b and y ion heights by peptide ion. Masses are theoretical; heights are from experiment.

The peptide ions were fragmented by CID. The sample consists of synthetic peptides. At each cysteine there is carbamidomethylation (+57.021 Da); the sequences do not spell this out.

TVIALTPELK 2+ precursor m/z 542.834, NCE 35
(201.123 0.25) [b2]
(260.197 0.11) [y2]
(294.174 0.01) [y5++]
(314.207 0.16) [b3]
(350.716 0.01) [y6++]
(385.245 0.17) [b4]
(386.234 0.03) [y7++]
(389.239 0.01) [y3]
(442.776 0.54) [y8++]
(486.292 0.30) [y4]
(492.310 0.01) [y9++]
(498.329 0.23) [b5]
(587.340 0.47) [y5]
(599.376 0.16) [b6]
(696.429 0.01) [b7]
(700.424 0.41) [y6]
(771.461 0.48) [y7]
(825.472 0.02) [b8]
(884.545 1.00) [y8]
(938.556 0.04) [b9]
(983.614 0.01) [y9]

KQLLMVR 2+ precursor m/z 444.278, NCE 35
(175.119 0.04) [y1]
(242.168 0.02) [b4++]
(257.161 0.05) [b2]
(259.660 0.01) [y4++]
(274.187 0.04) [y2]
(307.688 0.01) [b5++]
(316.202 0.01) [y5++]
(357.223 0.01) [b6++]
(370.245 0.04) [b3]
(380.231 0.01) [y6++]
(405.228 0.09) [y3]
(483.329 0.03) [b4]
(518.312 0.19) [y4]
(614.369 0.02) [b5]
(631.396 0.61) [y5]
(713.438 0.05) [b6]
(759.455 1.00) [y6]

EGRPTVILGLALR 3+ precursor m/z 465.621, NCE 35
(172.090 0.01) [b3++]
(175.119 0.02) [y1]
(187.071 0.01) [b2]
(236.666 0.01) [y4++]
(265.176 0.03) [y5++]
(271.140 0.01) [b5++]
(288.203 0.12) [y2]
(320.674 0.01) [b6++]
(321.719 0.20) [y6++]
(343.172 0.01) [b3]
(359.240 0.28) [y3]
(377.216 0.21) [b7++]
(378.261 0.08) [y7++]
(427.795 0.01) [y8++]
(433.758 1.00) [b8++]
(440.225 0.01) [b4]
(462.269 0.01) [b9++]
(472.324 0.16) [y4]
(478.319 0.01) [y9++]
(518.811 0.28) [b10++]
(526.845 0.01) [y10++]
(529.346 0.89) [y5]
(541.273 0.01) [b5]
(554.330 0.17) [b11++]
(604.896 0.01) [y11++]
(610.872 0.04) [b12++]
(633.406 0.01) [y12++]
(640.341 0.07) [b6]
(642.430 0.17) [y6]
(753.425 0.18) [b7]
(755.514 0.03) [y7]
(866.509 0.01) [b8]
(923.531 0.03) [b9]
(955.630 0.01) [y9]

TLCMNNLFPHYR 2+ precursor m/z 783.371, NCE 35
(338.182 0.03) [y2]
(375.170 0.02) [b3]
(475.241 0.03) [y3]
(506.210 0.01) [b4]
(530.770 0.01) [y8++]
(572.294 1.00) [y4]
(596.290 0.01) [y9++]
(614.784 0.01) [b10++]
(620.253 0.01) [b5]
(676.305 0.29) [y10++]
(696.315 0.01) [b11++]
(719.362 0.32) [y5]
(732.847 0.05) [y11++]
(734.296 0.04) [b6]
(832.446 0.07) [y6]
(847.380 0.09) [b7]
(946.489 0.07) [y7]
(994.448 0.12) [b8]
(1060.532 0.09) [y8]
(1091.501 0.01) [b9]
(1191.573 0.07) [y9]
(1228.560 0.04) [b10]
(1351.603 0.05) [y10]
(1391.624 0.05) [b11]
(1464.688 0.01) [y11]

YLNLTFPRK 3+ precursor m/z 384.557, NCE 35
(147.113 0.02) [y1]
(152.111 0.01) [y2++]
(200.637 0.03) [y3++]
(274.171 0.03) [y4++]
(277.155 0.09) [b2]
(303.214 0.01) [y2]
(324.695 0.02) [y5++]
(391.198 0.01) [b3]
(400.267 0.07) [y3]
(438.259 1.00) [y7++]
(494.801 0.51) [y8++]
(503.279 0.01) [b8++]
(504.282 0.01) [b4]
(547.335 0.04) [y4]
(605.329 0.01) [b5]
(648.383 0.04) [y5]
(752.398 0.01) [b6]
(761.467 0.01) [y6]
(875.510 0.01) [y7]
(988.594 0.01) [y8]

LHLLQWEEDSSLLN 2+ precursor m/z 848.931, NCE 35
(246.145 0.02) [y2]
(251.150 0.01) [b2]
(359.229 0.02) [y3]
(364.234 0.03) [b3]
(446.261 0.02) [y4]
(477.318 0.02) [b4]
(525.274 0.01) [b8++]
(533.293 0.02) [y5]
(582.788 0.01) [b9++]
(605.377 0.10) [b5]
(626.304 0.02) [b10++]
(648.320 0.04) [y6]
(669.820 0.08) [b11++]
(726.362 0.42) [b12++]
(777.362 0.07) [y7]
(782.904 1.00) [b13++]
(791.456 0.15) [b6]
(792.389 0.01) [y13++]
(906.405 0.07) [y8]
(920.499 0.11) [b7]
(1049.542 0.12) [b8]
(1092.484 0.11) [y9]
(1164.568 0.09) [b9]
(1220.543 0.06) [y10]
(1251.600 0.08) [b10]
(1333.627 0.01) [y11]
(1338.632 0.13) [b11]
(1446.711 0.01) [y12]
(1451.717 0.30) [b12]
(1564.801 0.06) [b13]
(1583.770 0.01) [y13]

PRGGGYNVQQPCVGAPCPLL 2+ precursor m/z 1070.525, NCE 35
(311.183 0.01) [b3]
(342.239 0.14) [y3]
(368.204 0.01) [b4]
(425.226 0.01) [b5]
(502.269 0.04) [y4]
(529.262 0.01) [b10++]
(588.289 0.03) [b6]
(599.322 0.59) [y5]
(657.804 0.01) [b12++]
(670.359 0.06) [y6]
(702.332 0.07) [b7]
(707.338 0.01) [b13++]
(727.381 0.12) [y7]
(735.849 0.01) [b14++]
(771.368 0.04) [b15++]
(801.400 0.20) [b8]
(819.894 0.02) [b16++]
(826.449 0.06) [y8]
(929.459 0.34) [b9]
(948.436 0.04) [b18++]
(986.480 0.03) [y9]
(1021.999 0.01) [y19++]
(1057.517 1.00) [b10]
(1083.533 0.54) [y10]
(1154.570 0.03) [b11]
(1211.591 0.08) [y11]
(1314.601 0.02) [b12]
(1339.650 0.08) [y12]
(1413.669 0.42) [b13]
(1438.718 0.02) [y13]
(1470.691 0.11) [b14]
(1541.728 0.82) [b15]
(1552.761 0.01) [y14]
(1638.781 0.02) [b16]
(1715.824 0.01) [y15]
(1772.846 0.01) [y16]
(1798.811 0.03) [b17]
(1829.867 0.01) [y17]
(1886.889 0.02) [y18]
(1895.864 0.01) [b18]

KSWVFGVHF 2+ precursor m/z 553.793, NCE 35
(166.086 0.03) [y1]
(216.134 0.04) [b2]
(230.121 0.01) [y4++]
(251.145 0.01) [b4++]
(303.145 0.29) [y2]
(353.190 0.01) [y6++]
(402.214 0.04) [y3]
(446.229 0.01) [y7++]
(459.235 0.17) [y4]
(471.253 1.00) [b8++]
(501.282 0.11) [b4]
(606.303 0.35) [y5]
(648.350 0.09) [b5]
(705.372 0.21) [y6]
(804.440 0.51) [b7]
(891.451 0.27) [y7]
(941.499 0.10) [b8]
(978.483 0.57) [y8]

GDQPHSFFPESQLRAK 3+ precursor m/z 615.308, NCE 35
(173.056 0.01) [b2]
(187.629 0.01) [y3++]
(218.150 0.01) [y2]
(244.171 0.01) [y4++]
(268.117 0.01) [b5++]
(301.114 0.03) [b3]
(308.200 0.01) [y5++]
(311.633 0.01) [b6++]
(351.716 0.07) [y6++]
(374.251 0.02) [y3]
(385.167 0.01) [b7++]
(398.167 0.01) [b4]
(416.238 0.01) [y7++]
(458.701 0.01) [b8++]
(464.764 0.16) [y8++]
(487.335 0.06) [y4]
(507.227 0.03) [b9++]
(535.226 0.02) [b5]
(538.298 0.04) [y9++]
(571.749 0.02) [b10++]
(615.265 0.01) [b11++]
(615.394 0.01) [y5]
(622.258 0.01) [b6]
(655.349 0.10) [y11++]
(679.294 0.01) [b12++]
(702.426 0.10) [y6]
(723.878 0.14) [y12++]
(735.836 0.01) [b13++]
(769.326 0.02) [b7]
(772.404 1.00) [y13++]
(813.887 0.03) [b14++]
(831.468 0.03) [y7]
(836.434 0.01) [y14++]
(849.405 0.04) [b15++]
(916.395 0.12) [b8]
(928.521 0.08) [y8]
(1013.448 0.01) [b9]
(1075.589 0.01) [y9]
(1142.490 0.03) [b10]
(1222.658 0.01) [y10]
(1229.522 0.01) [b11]
(1309.690 0.01) [y11]
(1357.581 0.01) [b12]
(1470.665 0.01) [b13]

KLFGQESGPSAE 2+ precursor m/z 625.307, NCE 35
(219.098 0.13) [y2]
(242.186 0.09) [b2]
(306.130 0.01) [y3]
(352.192 0.01) [b6++]
(389.255 0.18) [b3]
(403.182 0.30) [y4]
(424.219 0.01) [b8++]
(446.276 0.09) [b4]
(460.204 0.30) [y5]
(472.745 0.03) [b9++]
(516.261 0.06) [b10++]
(547.236 0.32) [y6]
(551.780 1.00) [b11++]
(574.335 0.43) [b5]
(676.278 0.35) [y7]
(703.377 0.46) [b6]
(790.409 0.41) [b7]
(804.337 0.04) [y8]
(847.431 0.42) [b8]
(861.358 0.33) [y9]
(944.484 0.03) [b9]
(1008.427 0.31) [y10]
(1031.516 0.43) [b10]
(1102.553 0.33) [b11]
(1121.511 0.01) [y11]

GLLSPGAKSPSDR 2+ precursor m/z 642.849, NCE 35
(284.197 0.08) [b3]
(290.146 0.01) [y2]
(345.182 0.01) [y6++]
(371.229 0.14) [b4]
(377.178 0.01) [y3]
(406.237 0.01) [b9++]
(409.212 0.09) [y8++]
(457.738 0.86) [y9++]
(468.282 0.03) [b5]
(474.231 0.18) [y4]
(498.280 0.02) [b11++]
(501.254 0.66) [y10++]
(525.303 0.02) [b6]
(557.796 0.29) [y11++]
(561.263 0.55) [y5]
(596.340 0.07) [b7]
(614.338 0.19) [y12++]
(689.358 0.19) [y6]
(724.435 0.05) [b8]
(760.395 0.07) [y7]
(811.467 0.08) [b9]
(817.416 0.11) [y8]
(908.520 0.01) [b10]
(914.469 1.00) [y9]
(1001.501 0.20) [y10]
(1110.579 0.19) [b12]
(1114.585 0.03) [y11]
(1227.669 0.01) [y12]

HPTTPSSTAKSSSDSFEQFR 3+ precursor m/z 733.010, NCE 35
(235.119 0.41) [b2]
(290.148 0.01) [y4++]
(311.153 0.01) [b6++]
(322.187 0.04) [y2]
(336.167 0.01) [b3]
(405.193 0.01) [b8++]
(407.198 0.01) [y6++]
(437.214 0.02) [b4]
(440.712 0.01) [b9++]
(450.246 0.10) [y3]
(508.228 0.01) [y8++]
(534.267 0.01) [b5]
(548.275 0.03) [b11++]
(579.289 0.07) [y4]
(591.791 0.02) [b12++]
(595.260 0.03) [y10++]
(621.299 0.03) [b6]
(635.307 0.03) [b13++]
(659.307 0.09) [y11++]
(692.821 0.11) [b14++]
(694.826 0.01) [y12++]
(708.331 0.03) [b7]
(726.357 0.06) [y5]
(736.337 0.01) [b15++]
(745.350 0.01) [y13++]
(788.866 0.02) [y14++]
(809.379 0.03) [b8]
(813.389 0.29) [y6]
(832.382 0.02) [y15++]
(874.392 0.03) [b17++]
(880.416 0.23) [b9]
(880.908 0.23) [y16++]
(928.416 0.12) [y7]
(938.421 0.03) [b18++]
(981.956 1.00) [y18++]
(1008.511 0.03) [b10]
(1011.956 0.01) [b19++]
(1015.448 0.11) [y8]
(1095.543 0.01) [b11]
(1102.480 0.15) [y9]
(1182.575 0.01) [b12]
(1189.512 0.26) [y10]
(1269.607 0.01) [b13]
(1317.607 0.03) [y11]
(1388.644 0.01) [y12]
(1471.666 0.01) [b15]
(1489.692 0.01) [y13]
(1576.724 0.01) [y14]
(1663.756 0.01) [y15]
(1760.809 0.01) [y16]

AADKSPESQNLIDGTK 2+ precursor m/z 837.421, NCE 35
(248.160 0.01) [y2]
(258.108 0.01) [b3]
(305.182 0.11) [y3]
(386.203 0.12) [b4]
(393.685 0.01) [b8++]
(420.209 0.07) [y4]
(444.743 0.01) [y8++]
(473.235 0.23) [b5]
(488.259 0.01) [y9++]
(514.736 0.01) [b10++]
(533.293 0.05) [y5]
(570.288 0.01) [b6]
(571.278 0.01) [b11++]
(601.307 0.03) [y11++]
(627.820 0.01) [b12++]
(644.823 0.03) [y12++]
(646.377 0.03) [y6]
(685.333 0.01) [b13++]
(699.331 0.06) [b7]
(708.870 0.22) [y13++]
(713.844 0.01) [b14++]
(760.420 0.07) [y7]
(764.368 0.01) [b15++]
(766.384 0.10) [y14++]
(786.363 0.02) [b8]
(801.902 0.02) [y15++]
(888.479 0.03) [y8]
(914.421 0.03) [b9]
(975.511 0.14) [y9]
(1028.464 0.02) [b10]
(1104.553 0.04) [y10]
(1141.548 0.03) [b11]
(1201.606 1.00) [y11]
(1254.632 0.06) [b12]
(1288.638 0.43) [y12]
(1369.659 0.21) [b13]
(1416.733 0.01) [y13]
(1426.681 0.01) [b14]
(1527.729 0.02) [b15]
(1531.760 0.01) [y14]
(1602.797 0.01) [y15]